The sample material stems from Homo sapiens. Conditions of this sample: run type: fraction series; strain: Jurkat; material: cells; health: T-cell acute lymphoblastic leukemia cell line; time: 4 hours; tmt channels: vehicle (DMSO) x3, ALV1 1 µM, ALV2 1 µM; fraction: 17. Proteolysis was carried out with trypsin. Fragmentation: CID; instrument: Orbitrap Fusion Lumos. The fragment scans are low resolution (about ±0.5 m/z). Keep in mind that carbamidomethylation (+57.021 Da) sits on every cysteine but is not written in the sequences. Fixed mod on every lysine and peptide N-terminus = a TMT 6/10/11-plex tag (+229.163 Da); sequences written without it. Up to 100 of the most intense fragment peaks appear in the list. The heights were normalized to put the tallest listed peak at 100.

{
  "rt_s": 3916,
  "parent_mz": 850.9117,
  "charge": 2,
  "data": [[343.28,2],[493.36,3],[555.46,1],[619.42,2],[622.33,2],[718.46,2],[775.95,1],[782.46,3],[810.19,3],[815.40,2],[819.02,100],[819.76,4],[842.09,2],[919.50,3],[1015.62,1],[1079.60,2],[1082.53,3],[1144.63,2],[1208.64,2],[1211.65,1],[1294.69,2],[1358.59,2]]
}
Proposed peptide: LM(ox)EYPAEENGFR [0.90]
Mods: oxidation on M2 | Theoretical neutral mass: 1699.8079 Da | Precursor mass error: +0.6 ppm | Share of listed intensity explained: 20% | Backbone bonds with an ion: 5 of 11 | Protein: Autophagy protein 5 (ATG5, Q9H1Y0) | Neutral mass: 1699.809 Da | Stretches of unproven order: M2-E3, P5-E7, N9-R12
Marked peaks: 343.28 -> b1, 493.36 -> y4, 619.42 -> b3, 622.33 -> y5, 782.46 -> b4, 842.09 -> p-H2O 2+, 919.50 -> y8, 1079.60 -> b7, 1082.53 -> y9, 1208.64 -> b8, 1294.69 -> a9, 1358.59 -> y11